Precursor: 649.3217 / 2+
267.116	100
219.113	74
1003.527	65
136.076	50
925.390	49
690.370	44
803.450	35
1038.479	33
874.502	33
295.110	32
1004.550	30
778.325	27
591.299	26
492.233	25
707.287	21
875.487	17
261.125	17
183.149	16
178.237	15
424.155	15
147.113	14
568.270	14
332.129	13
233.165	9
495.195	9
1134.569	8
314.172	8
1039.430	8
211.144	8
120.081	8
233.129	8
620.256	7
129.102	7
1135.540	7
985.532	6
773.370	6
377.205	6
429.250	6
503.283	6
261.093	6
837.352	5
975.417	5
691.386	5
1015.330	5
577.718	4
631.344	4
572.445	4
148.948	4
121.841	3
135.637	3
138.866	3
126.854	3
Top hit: YMEAIVVDTEK (0.99)
PTMs: none | Formula: C57H92N12O20S | Precursor error: +1.3 ppm | Explained intensity: 54% | Bond coverage: 9 of 10 | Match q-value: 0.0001
Matched peaks: a2+ (267.116), y9+ (1003.527), immonium Y (136.076), y6+ (690.370), y7+ (803.450), y8+ (874.502), b2+ (295.110), y5+ (591.299), y4+ (492.233), b3+ (424.155), y1+ (147.113), internal MEA (332.129), b4+ (495.195), y10+ (1134.569), internal EAI (314.172), y1-H2O+ (129.102), y9-H2O+ (985.532), y3+ (377.205), internal ME (261.093)

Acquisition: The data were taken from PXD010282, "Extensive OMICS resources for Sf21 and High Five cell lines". Organisms in this study: Spodoptera frugiperda and Trichoplusia ni. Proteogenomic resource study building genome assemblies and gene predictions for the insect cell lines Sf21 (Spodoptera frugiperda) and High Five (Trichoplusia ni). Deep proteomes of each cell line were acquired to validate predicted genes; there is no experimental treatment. Protein digestion was performed with trypsin. These are deconvoluted peaks, so an ion of higher charge, the precursor included, can appear at its 1+ m/z.